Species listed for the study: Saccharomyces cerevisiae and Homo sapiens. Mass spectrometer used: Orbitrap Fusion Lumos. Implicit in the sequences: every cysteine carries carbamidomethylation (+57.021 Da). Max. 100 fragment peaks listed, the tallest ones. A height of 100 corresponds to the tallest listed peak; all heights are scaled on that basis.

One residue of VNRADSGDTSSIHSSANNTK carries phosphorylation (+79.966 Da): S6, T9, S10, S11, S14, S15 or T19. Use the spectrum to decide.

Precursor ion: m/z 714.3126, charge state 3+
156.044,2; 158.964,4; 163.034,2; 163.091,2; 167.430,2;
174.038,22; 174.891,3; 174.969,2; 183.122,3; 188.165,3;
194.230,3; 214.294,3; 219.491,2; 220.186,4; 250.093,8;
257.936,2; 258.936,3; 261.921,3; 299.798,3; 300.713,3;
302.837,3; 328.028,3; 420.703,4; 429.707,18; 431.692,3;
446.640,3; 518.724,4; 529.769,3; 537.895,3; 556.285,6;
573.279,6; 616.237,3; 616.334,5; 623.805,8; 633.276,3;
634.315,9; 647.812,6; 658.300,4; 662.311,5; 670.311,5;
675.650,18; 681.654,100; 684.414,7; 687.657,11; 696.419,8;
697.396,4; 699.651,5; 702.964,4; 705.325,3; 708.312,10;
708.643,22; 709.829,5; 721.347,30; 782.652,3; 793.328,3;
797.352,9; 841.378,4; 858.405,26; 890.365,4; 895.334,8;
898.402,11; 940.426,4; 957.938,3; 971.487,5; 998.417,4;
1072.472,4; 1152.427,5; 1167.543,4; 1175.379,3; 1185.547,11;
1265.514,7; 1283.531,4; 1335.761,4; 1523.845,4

Site = S6; peptide = VNRADS(ph)GDTSSIHSSANNTK. Judged by y12 2+ at 623.805, y14 2+ at 709.829 and b8 at 895.334, the fit is to S6 and not to T9. Fits S6, not S10: y11 2+ at 573.279, y12 2+ at 623.805 and b8 at 895.334. The fragment evidence, y11 2+ at 573.279, y12 2+ at 623.805 and b8 at 895.334, agrees with S6 but not with S11.

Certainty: 99%
Interpreted peaks: y8-H2O 2+ at 420.703, y8 2+ at 429.707, y10 2+ at 529.769, b5 at 556.285, y11 2+ at 573.279, y12 2+ at 623.805, y6 at 634.315, prec-H3PO4 3+ at 681.654, b14-H3PO4 2+ at 705.325, prec-H2O 3+ at 708.312, prec-NH3 3+ at 708.643, y14 2+ at 709.829, y7 at 721.347, y15 2+ at 793.328, b8-H3PO4 at 797.352, y8-NH3 at 841.378, y8 at 858.405, b17 2+ at 890.365, b8 at 895.334, b9-H3PO4 at 898.402, y9 at 971.487, b11-H3PO4 at 1072.472, b11-H2O at 1152.427, b12-H3PO4 at 1185.547, b12-H2O at 1265.514, b12 at 1283.531